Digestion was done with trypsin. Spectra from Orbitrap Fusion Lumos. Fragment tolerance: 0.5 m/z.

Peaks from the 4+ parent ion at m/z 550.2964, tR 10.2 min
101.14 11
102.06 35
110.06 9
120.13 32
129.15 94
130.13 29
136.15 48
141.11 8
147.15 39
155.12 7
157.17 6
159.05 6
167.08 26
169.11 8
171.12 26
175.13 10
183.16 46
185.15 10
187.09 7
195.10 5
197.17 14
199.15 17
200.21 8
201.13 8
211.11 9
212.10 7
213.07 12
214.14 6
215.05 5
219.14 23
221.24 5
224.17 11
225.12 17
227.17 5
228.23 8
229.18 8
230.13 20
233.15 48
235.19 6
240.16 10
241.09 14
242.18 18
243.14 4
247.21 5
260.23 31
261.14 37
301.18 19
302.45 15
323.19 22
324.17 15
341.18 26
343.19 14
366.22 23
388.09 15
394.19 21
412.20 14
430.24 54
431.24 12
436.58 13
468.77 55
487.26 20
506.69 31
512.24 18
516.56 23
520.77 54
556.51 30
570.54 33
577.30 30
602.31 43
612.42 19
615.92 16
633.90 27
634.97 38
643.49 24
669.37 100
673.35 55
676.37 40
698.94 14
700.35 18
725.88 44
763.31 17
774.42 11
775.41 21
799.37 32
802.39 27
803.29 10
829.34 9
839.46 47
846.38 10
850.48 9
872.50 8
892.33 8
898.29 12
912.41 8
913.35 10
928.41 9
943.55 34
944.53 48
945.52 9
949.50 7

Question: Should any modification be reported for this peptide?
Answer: No, nothing to report.

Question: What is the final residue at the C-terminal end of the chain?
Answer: That is lysine (K).

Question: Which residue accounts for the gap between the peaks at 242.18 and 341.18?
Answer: The step is 99.00; valine (V) has residue mass 99.07 and matches it.

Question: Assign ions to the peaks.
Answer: 147.15 (y1 +K); 260.23 (y2 +L); 187.09 (y3(2+) +I); 487.26 (y4 +N); 602.31 (y5 +D); 673.35 (y6 +A); 802.39 (y7 +E); 242.18 (b2 +KL); 341.18 (b3 +V); 171.12 (b3(2+)); 520.77 (b9(2+)); 570.54 (b10(2+) +V); 634.97 (b11(2+) +E); 698.94 (b12(2+) +Q); 763.31 (b13(2+) +E); 799.37 (b14(2+) +A); 129.15 (y1-H2O); 224.17 (b2-H2O); 225.12 (b2-NH3); 323.19 (b3-H2O); 101.14 (a1); 913.35 (b16(2+) or y8-NH3); 803.29 (y7 M+1)

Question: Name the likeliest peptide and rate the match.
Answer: KLVVADREEVEQEADNILK
P(correct): 99%

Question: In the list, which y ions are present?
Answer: y1, y2, y3, y4, y5, y6 and y7.

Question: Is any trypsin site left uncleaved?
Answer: 2 missed: after K1 and R7.